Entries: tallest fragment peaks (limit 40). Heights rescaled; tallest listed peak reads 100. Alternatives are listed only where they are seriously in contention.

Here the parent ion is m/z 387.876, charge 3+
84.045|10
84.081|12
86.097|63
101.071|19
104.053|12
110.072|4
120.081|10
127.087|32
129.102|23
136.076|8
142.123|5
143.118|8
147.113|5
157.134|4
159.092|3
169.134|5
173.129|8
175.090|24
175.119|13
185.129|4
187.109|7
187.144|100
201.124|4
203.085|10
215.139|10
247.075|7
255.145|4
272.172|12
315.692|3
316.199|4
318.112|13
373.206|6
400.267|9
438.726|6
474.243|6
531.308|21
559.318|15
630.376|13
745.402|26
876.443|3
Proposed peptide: TLAMDVMKPR, probability 99%
Molecular formula: C49H88N14O14S2 | Theoretical neutral mass: 1160.6046 Da | Intensity explained: 69% | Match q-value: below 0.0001 | Species: Mus musculus | Measured neutral mass: 1160.606 Da | Residues whose order the peaks leave open: T1-L2
Peak assignments: [(175.119, "y1"), (272.172, "y2"), (400.267, "y3"), (531.308, "y4"), (630.376, "y5"), (315.692, "y5^2"), (745.402, "y6"), (373.206, "y6^2"), (876.443, "y7"), (438.726, "y7^2"), (474.243, "y8^2"), (215.139, "b2"), (255.145, "y2-NH3"), (187.144, "a2"), (157.134, "int. LA-CO"), (175.090, "int. AM-CO"), (185.129, "int. LA"), (203.085, "int. AM"), (247.075, "int. MD"), (318.112, "int. AMD"), (84.081, "immonium K-NH3"), (86.097, "immonium L/I"), (104.053, "immonium M")]

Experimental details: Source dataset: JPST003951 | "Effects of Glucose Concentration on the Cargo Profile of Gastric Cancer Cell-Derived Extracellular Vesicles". The sample comes from Mus musculus. The study asks how glucose availability shapes the cargo of extracellular vesicles released by gastric cancer cells. GAN-KP mouse gastric cancer cells were cultured in normal glucose, high glucose or long-term high glucose (a model of chronic diabetes), and EVs from the conditioned media were profiled by proteomics and transcriptomics. Sample details: strain: GAN-KP gastric cancer cells; material: extracellular vesicles from conditioned medium. Enzyme: trypsin. For these measurements the instrument was Q Exactive.